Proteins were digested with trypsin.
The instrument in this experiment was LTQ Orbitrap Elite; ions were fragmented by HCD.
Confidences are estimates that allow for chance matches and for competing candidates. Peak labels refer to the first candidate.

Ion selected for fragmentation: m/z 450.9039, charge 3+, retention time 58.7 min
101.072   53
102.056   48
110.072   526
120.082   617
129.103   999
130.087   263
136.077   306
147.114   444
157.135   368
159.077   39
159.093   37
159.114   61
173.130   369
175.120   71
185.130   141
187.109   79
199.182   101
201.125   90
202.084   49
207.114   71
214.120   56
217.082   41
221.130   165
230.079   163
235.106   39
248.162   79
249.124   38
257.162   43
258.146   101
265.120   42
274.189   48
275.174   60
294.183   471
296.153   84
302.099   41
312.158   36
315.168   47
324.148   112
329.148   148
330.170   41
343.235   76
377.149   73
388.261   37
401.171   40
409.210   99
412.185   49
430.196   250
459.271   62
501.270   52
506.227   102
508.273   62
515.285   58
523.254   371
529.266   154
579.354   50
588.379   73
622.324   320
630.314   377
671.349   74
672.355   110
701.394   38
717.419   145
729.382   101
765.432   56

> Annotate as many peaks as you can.
147.114  y1
294.183  y2
409.210  y3
523.254  y4
622.324  y5
201.125  b2
515.285  b5
258.146  b5++
630.314  b6
729.382  b7
529.266  b10++
129.103  y1-H2O
130.087  y1-NH3
506.227  y4-NH3
173.130  a2
202.084  internal-ND-CO
214.120  internal-VN
230.079  internal-ND
302.099  internal-GED
315.168  internal-KGE
329.148  internal-VND
377.149  internal-NDF
401.171  internal-GEDV
430.196  internal-KGED
102.056  imm E
120.082  imm F

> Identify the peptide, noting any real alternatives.
SIKGEDVVNDFK
Reliability: 99%
Alternative assignments: none